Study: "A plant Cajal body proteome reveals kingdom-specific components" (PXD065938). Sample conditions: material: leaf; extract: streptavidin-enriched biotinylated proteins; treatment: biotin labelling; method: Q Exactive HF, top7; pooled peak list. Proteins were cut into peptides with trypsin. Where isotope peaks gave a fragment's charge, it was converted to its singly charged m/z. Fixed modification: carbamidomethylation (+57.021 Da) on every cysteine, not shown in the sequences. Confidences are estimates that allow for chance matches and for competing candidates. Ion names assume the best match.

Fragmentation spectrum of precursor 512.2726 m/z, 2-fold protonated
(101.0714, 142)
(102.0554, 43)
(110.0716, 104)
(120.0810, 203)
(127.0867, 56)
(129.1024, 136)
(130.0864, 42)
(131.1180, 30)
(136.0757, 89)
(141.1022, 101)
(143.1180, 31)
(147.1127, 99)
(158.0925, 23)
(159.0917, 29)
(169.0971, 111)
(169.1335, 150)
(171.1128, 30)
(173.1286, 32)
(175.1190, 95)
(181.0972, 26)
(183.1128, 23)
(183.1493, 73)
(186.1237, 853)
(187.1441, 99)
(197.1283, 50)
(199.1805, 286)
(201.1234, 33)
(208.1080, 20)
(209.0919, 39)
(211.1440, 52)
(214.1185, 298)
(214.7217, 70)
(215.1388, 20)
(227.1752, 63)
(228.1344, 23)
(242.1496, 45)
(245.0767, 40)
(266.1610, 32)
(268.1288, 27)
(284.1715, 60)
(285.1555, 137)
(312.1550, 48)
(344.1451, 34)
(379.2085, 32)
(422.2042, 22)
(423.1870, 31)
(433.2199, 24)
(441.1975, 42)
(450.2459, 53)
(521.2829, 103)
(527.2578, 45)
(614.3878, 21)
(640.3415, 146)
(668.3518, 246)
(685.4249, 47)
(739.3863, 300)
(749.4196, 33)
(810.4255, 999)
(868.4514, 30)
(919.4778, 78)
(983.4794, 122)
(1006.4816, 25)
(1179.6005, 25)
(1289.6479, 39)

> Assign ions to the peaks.
175.1190 y1 +R, 379.2085 y3 +GF, 450.2459 y4 +A, 521.2829 y5 +A, 668.3518 y6 +F, 739.3863 y7 +A, 810.4255 y8 +A, 214.1185 b2 +NV, 285.1555 b3 +A, 158.0925 y1-NH3, 433.2199 y4-NH3, 268.1288 b3-NH3, 186.1237 a2, 143.1180 VA-CO internal, 171.1128 VA internal, 242.1496 VAA internal, 120.0810 imm F

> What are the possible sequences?
  NVAAFAAGFR - 0.99

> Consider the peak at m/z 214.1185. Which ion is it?
m/z 214.1185 represents b2, namely the first 2 residues (NV), charge 1+.